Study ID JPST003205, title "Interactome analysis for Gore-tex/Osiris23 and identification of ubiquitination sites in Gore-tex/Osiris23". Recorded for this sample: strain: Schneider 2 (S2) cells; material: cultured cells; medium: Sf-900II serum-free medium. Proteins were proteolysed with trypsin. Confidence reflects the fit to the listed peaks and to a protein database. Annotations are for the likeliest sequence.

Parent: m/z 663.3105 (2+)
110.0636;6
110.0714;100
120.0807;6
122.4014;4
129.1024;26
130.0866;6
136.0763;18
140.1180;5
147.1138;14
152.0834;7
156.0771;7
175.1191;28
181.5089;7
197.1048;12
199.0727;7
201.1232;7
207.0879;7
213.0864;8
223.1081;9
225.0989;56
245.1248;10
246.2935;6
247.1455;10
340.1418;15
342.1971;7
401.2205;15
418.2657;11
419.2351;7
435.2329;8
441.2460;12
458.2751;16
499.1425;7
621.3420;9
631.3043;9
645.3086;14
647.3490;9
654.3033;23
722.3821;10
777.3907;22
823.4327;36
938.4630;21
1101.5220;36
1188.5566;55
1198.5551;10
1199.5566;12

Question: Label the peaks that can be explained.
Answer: y1 +R (175.12); y4 +PVS (458.28); y5 +Y (621.34); y6 +T (722.38); y7 +T (823.43); y8 +D (938.46); y9 +Y (1101.52); y10 +S (1188.56); b2 +HS (225.10); y2-NH3 (245.12); y4-NH3 (441.25); b2-H2O (207.09); a2 (197.10); prec-H2O(2+) (654.30); H immonium (110.07); Y immonium (136.08)

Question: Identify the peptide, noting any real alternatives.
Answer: HSYDTTYPVSR
Certainty: 99%
Runners-up: none

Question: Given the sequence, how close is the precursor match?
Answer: Computed m/z 663.3097, giving +1.3 ppm error.

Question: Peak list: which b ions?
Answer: b2.